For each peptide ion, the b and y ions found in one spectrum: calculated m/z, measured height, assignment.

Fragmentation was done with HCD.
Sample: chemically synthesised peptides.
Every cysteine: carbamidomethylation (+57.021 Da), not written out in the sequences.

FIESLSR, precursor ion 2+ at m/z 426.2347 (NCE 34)
175.12 21 y1+
261.16 7 b2+
262.15 4 y2+
375.24 4 y3+
462.27 29 y4+
591.31 100 y5+
704.39 20 y6+

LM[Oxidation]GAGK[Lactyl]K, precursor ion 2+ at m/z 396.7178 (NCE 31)
147.11 6 y1+
261.13 22 b2+
318.15 3 b3+
340.18 14 y6++
347.23 5 y2+
389.19 1 b4+
404.25 14 y3+
446.21 1 b5+
475.29 10 y4+
532.31 100 y5+
679.34 33 y6+

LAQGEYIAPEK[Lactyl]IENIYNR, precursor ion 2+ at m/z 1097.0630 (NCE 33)
175.12 10 y1+
185.13 5 b2+
289.16 2 y2+
313.19 6 b3+
370.21 2 b4+
452.23 9 y3+
499.25 5 b5+
565.31 3 y4+
662.31 6 b6+
674.35 3 y10++
679.35 11 y5+
775.40 2 b7+
808.39 10 y6+
846.44 2 b8+
921.48 8 y7+
1121.59 9 y8+
1250.64 4 y9+
1347.69 100 y10+
1418.73 66 y11+
1531.81 23 y12+
1694.87 14 y13+
1823.92 2 y14+
1880.94 4 y15+

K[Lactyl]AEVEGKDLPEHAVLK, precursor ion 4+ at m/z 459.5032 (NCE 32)
147.11 100 y1+
260.20 22 y2+
272.16 20 b2+
284.18 32 y5++
341.19 10 y9+++
348.71 1 y6++
359.27 5 y3+
397.23 32 y7++
401.20 41 b3+
402.90 49 y11+++
430.30 36 y4+
453.77 9 y8++
465.23 13 b8++
469.24 35 b12+++
478.94 26 y13+++
492.92 24 b13+++
500.27 13 b4+
511.29 13 y9++
521.77 8 b9++
521.95 5 y14+++
545.63 27 y15+++
563.63 7 b15+++
567.36 10 y5+
570.30 2 b10++
603.85 13 y11++
629.31 3 b5+
634.82 7 b11++
668.37 7 y12++
696.40 4 y6+
703.35 2 b12++
717.90 9 y13++
738.87 5 b13++
782.42 5 y14++
788.40 4 b14++
793.46 19 y7+
814.43 1 b7+
906.54 3 y8+
929.46 3 b8+
1021.57 5 y9+
1042.54 7 b9+

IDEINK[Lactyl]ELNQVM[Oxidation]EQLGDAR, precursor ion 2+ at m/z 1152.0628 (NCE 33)
175.12 57 y1+
229.12 65 b2+
246.16 100 y2+
358.16 55 b3+
418.20 55 y4+
531.29 22 y5+
659.35 20 y6+
788.39 25 y7+
935.43 31 y8+
1276.59 29 y11+
1518.72 26 y13+